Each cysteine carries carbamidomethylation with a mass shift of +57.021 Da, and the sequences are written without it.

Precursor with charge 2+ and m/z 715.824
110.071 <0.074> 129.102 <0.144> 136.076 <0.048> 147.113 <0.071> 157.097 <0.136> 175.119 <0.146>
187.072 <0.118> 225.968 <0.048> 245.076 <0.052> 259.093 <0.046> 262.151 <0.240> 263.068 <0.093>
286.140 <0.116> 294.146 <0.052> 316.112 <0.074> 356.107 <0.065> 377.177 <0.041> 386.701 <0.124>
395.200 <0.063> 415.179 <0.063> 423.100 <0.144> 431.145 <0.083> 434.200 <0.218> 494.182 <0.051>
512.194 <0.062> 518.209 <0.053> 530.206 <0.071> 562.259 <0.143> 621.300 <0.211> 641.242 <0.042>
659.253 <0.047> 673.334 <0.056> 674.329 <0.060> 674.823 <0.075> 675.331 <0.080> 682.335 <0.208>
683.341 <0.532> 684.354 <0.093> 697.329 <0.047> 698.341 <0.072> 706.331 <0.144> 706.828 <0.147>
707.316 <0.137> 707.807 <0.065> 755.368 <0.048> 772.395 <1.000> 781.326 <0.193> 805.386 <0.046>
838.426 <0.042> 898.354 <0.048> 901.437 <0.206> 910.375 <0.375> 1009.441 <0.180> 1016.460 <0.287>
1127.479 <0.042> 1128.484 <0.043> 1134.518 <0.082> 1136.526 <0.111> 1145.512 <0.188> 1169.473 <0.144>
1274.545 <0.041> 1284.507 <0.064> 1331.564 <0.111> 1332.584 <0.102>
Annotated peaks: y7 at 772.395, y9 at 1016.460, y2 at 262.151, y4 at 434.200, y8 at 901.437, y10 at 1145.512, p-H2O^2 at 706.828, y1 at 175.119, a2 at 129.102, y5 at 562.259, p-NH3^2 at 707.316, b2 at 157.097, y7^2 at 386.701, int. GE at 187.072, b3 at 286.140, y12 at 1331.564, y6 at 675.331, int. GEE at 316.112, b5 at 530.206, b4 at 415.179, b5-H2O at 512.194, int. ED at 245.076, y7-NH3 at 755.368, b6 at 659.253, int. EE at 259.093, y10-NH3 at 1128.484, b6-H2O at 641.242, y10-H2O at 1127.479, y3 at 377.177, y11 at 1274.545
Candidates, best first:
* VGEEDEPLQGDSR (prob. 99%)
Formula: C57H91N17O26
Calculated mass: 1429.6321 Da
Share of listed intensity explained: 53%
Bonds covered: 12 of 12
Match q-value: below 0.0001
Observed mass: 1429.633 Da
Order not fixed by the main ion series: none

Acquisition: Sample: Scophthalmus maximus. The sample: material: liver lipid droplets; time: 48 hours post-injection; treatment: PBS injection (control). Proteolysis: trypsin. Which instrument and fragmentation? Q Exactive HF and HCD.